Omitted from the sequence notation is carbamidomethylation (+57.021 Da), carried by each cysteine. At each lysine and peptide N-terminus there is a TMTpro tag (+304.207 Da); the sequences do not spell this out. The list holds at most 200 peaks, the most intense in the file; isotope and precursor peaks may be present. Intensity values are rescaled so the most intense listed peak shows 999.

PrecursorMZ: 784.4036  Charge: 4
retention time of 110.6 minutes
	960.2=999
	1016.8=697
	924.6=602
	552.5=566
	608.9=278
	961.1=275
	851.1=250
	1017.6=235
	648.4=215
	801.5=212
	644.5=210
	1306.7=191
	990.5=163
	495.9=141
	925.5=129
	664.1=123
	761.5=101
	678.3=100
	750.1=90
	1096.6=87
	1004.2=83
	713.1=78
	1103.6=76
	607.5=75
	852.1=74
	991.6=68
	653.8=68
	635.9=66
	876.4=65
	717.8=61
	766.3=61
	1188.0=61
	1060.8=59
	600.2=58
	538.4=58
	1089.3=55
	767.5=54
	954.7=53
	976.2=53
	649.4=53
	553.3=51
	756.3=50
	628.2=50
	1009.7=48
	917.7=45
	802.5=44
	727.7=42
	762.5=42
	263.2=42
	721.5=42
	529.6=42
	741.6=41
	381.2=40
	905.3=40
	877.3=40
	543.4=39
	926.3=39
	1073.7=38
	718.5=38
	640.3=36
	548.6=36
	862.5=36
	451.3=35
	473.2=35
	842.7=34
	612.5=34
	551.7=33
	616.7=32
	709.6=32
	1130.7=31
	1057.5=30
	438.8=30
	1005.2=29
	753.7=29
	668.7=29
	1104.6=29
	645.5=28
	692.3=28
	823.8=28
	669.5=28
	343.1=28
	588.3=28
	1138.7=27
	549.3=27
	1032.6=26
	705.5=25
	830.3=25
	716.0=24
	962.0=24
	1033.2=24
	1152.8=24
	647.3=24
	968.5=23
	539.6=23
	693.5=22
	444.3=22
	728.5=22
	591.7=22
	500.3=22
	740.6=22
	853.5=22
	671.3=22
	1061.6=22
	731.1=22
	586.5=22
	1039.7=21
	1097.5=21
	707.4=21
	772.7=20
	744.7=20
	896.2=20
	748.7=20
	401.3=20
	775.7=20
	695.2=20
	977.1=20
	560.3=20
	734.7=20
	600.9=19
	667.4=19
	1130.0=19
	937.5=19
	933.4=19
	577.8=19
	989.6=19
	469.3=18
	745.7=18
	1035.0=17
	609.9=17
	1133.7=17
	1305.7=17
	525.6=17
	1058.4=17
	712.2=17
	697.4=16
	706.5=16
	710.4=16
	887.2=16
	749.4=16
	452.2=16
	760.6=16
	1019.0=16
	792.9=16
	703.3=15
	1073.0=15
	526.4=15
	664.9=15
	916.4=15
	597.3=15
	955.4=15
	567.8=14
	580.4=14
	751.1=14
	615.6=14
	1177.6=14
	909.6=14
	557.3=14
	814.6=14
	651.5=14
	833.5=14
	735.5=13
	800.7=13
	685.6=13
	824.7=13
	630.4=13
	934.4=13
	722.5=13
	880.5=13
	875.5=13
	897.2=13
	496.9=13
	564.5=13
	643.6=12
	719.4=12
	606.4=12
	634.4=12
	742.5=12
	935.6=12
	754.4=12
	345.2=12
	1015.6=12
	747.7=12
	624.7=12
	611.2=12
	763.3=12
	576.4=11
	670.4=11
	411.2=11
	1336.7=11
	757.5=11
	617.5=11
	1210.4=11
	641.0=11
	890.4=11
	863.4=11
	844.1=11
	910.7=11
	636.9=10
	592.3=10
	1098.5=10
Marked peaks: 1057.5 y8, 664.1 y10 2+ +IR, 801.5 y12 2+ +CD, 851.1 y13 2+ +V, 924.6 y14 2+ +F, 960.2 y15 2+ +A, 1016.8 y16 2+ +L, 678.3 y16 3+, 549.3 b2 +DE, 648.4 b3 +V, 761.5 b4 +L, 876.4 b5 +D, 990.5 b6 +N, 495.9 b6 2+, 1103.6 b7 +L, 552.5 b7 2+, 608.9 b8 2+ +L, 644.5 b9 2+ +A, 649.4 b3 13C, 762.5 b4 13C, 877.3 b5 13C, 991.6 b6 13C, 1058.4 y8 13C, 1104.6 b7 13C
ID: DEVLDNLLAFVCDIRPEIHENYR
Reliability: high, 99%
Formula: C132[13C]7H217N35[15N]2O43S | Monoisotopic mass: 3133.5827 Da | Precursor error: +0.8 ppm | Bonds covered: 12 of 22 | Source protein: V-type proton ATPase subunit G 1 (ATP6V1G1, O75348) | Protein positions: 93-115 | Species: Homo sapiens

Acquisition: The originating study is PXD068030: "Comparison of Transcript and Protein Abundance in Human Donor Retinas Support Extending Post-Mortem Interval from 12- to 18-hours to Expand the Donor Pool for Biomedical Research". Sample species: Homo sapiens. Experimental condition: material: retina (macular punch inferior to fovea); mixed in multiplex: post-mortem interval 12 h and 18 h, 7 donors; fraction: high pH fraction 31% acetonitrile. The digesting enzyme was trypsin. The spectra come from Orbitrap Eclipse, and fragmentation was by CID. The fragment scans are low resolution (about ±0.5 m/z).